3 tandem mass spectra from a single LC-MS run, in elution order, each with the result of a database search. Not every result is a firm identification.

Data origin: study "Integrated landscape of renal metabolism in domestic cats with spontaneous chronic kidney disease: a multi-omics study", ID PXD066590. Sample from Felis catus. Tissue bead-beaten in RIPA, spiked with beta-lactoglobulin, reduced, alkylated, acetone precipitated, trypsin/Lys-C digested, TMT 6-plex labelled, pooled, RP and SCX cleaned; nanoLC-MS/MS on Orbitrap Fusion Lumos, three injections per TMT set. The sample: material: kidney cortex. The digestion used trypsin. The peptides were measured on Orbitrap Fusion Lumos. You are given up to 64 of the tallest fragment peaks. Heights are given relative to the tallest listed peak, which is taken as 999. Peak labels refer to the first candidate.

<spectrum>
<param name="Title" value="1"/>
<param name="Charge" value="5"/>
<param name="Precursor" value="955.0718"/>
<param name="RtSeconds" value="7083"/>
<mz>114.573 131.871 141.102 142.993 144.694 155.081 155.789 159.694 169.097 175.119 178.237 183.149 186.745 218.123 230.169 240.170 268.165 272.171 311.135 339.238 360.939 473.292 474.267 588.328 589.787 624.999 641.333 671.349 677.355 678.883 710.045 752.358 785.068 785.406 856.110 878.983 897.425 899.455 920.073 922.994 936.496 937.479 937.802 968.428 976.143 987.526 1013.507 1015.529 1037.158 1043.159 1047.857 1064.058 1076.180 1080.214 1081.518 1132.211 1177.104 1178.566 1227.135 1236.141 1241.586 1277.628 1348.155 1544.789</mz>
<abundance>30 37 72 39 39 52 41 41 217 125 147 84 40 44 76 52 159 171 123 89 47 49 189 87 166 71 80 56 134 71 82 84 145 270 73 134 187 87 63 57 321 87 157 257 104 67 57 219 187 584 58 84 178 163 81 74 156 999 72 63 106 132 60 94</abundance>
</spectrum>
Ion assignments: 1178.566 = y10, 1043.159 = b25^3, 936.496 = b13^2, 785.406 = b18^3 iso1, 968.428 = y8, 1015.529 = b15^2, 169.097 = internal PA, 474.267 = y4, 1076.180 = b26^3, 589.787 = y10^2, 268.165 = internal VPA, 1177.104 = b18^2, 785.068 = b18^3, 878.983 = b12^2, 677.355 = b15^3, 1277.628 = y11, 175.119 = y1, 1544.789 = y14, 588.328 = b3, 752.358 = y6, 1064.058 = b16^2, 1081.518 = y9, 230.169 = intact tag, 1132.211 = b28^3, 856.110 = b20^3, 141.102 = internal PA-CO, 678.883 = b8^2, 155.081 = internal GP
Best hit: (+229.16)-RSDGK(+229.16)PEQATVEDTGPPEVNEDDSDVPAVVPLSEYDAVER isolated at M+1
Reliability: 90%
Calculated monoisotopic mass: 4769.3197 Da; Cleavages seen: 18 of 39; Protein: A kinase-anchoring proteins AKAP-5 and AKAP-12 calmodulin (CaM)-binding domain-containing protein (AKAP12, A0ABI7Y1Y1); Measured neutral mass: 4770.323 Da (M+1 peak); Residues the ladder does not order: R1-D3, G4-Q8, A9-E12, T14-G15, P17-E18, V19-N20, E21-D25, P27-A28, S33-E34, Y35-D36, A37-E39

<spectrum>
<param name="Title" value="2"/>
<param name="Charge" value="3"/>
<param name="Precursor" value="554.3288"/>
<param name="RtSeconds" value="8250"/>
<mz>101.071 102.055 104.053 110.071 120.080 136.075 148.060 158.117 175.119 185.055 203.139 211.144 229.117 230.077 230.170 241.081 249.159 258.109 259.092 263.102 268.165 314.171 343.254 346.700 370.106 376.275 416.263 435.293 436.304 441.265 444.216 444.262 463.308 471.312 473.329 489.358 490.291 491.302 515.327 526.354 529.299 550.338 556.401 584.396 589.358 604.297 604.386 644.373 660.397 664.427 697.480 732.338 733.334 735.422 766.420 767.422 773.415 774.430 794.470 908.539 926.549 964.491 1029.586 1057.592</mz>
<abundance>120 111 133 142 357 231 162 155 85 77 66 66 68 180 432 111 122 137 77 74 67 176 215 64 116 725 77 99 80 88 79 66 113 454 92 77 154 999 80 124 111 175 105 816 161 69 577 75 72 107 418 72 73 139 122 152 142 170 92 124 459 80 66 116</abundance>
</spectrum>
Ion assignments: 491.302 = y2, 584.396 = b3, 376.275 = y1, 604.386 = y3, 926.549 = b6, 471.312 = b2, 230.170 = intact tag, 697.480 = b4, 343.254 = b1, 230.077 = internal NN(+0.98), 735.422 = y4, 104.053 = Imm-M, 908.539 = b6-H2O, 101.071 = Imm-Q, 1057.592 = b7, 556.401 = a3, 964.491 = y6, 229.117 = internal LD
Best hit: (+229.16)-IQLINN(+0.98)MLDK(+229.16)
Reliability: 70%
Also possible: (+229.16)-IQLIN(+0.98)NMLDK(+229.16), probability 30%
Same sequence; the site is what is uncertain.
Protein: Phosphoglycerate kinase (PGK1, A0ABI7VS88); Measured neutral mass: 1659.965 Da

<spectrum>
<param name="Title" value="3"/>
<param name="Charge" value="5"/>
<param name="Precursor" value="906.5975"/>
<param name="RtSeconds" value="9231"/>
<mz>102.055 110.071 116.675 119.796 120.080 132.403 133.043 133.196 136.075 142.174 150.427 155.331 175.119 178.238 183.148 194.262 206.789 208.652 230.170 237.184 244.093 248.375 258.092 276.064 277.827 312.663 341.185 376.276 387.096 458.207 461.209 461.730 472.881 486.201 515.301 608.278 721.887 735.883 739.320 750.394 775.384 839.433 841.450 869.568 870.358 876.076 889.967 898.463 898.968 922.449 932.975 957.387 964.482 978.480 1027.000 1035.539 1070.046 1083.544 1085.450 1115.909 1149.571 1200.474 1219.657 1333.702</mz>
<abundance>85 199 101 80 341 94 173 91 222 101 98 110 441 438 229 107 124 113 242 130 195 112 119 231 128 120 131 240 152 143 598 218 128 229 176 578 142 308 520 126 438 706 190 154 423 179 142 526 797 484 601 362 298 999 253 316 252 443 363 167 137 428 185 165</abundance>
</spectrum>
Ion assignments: 978.480 = b15^2, 898.968 = b14^2 iso1, 461.209 = y4, 608.278 = y5, 898.463 = b14^2, 739.320 = y6, 922.449 = b6, 1083.544 = b17^2, 175.119 = y1, 775.384 = b5, 1200.474 = y10, 870.358 = y7, 1085.450 = y9, 957.387 = y8, 120.080 = Imm-F, 1035.539 = b7, 735.883 = b11^2, 1027.000 = b16^2, 230.170 = intact tag, 276.064 = internal DC(+57.02), 486.201 = internal PLDC(+57.02), 110.071 = Imm-H, 244.093 = internal DQ, 1219.657 = b9, 515.301 = b3, 133.043 = Imm-C(cam), 1333.702 = b10, 258.092 = internal C(+57.02)P, 102.055 = Imm-E
Best hit: (+229.16)-EGVMEFLLANHPLDC(+57.02)PIC(+57.02)DQGGEC(+57.02)DLQDQSMMFGNDR isolated at M+1
Reliability: 95%
Calculated monoisotopic mass: 4526.9571 Da; Cleavages seen: 19 of 36; Protein: NADH-ubiquinone oxidoreductase 75 kDa subunit, mitochondrial (NDUFS1, A0ABI7ZB33); Measured neutral mass: 4527.951 Da (M+1 peak); Residues the ladder does not order: E1-V3, M4-E5, L8-A9, P12-D14, C18-Q27, G34-D36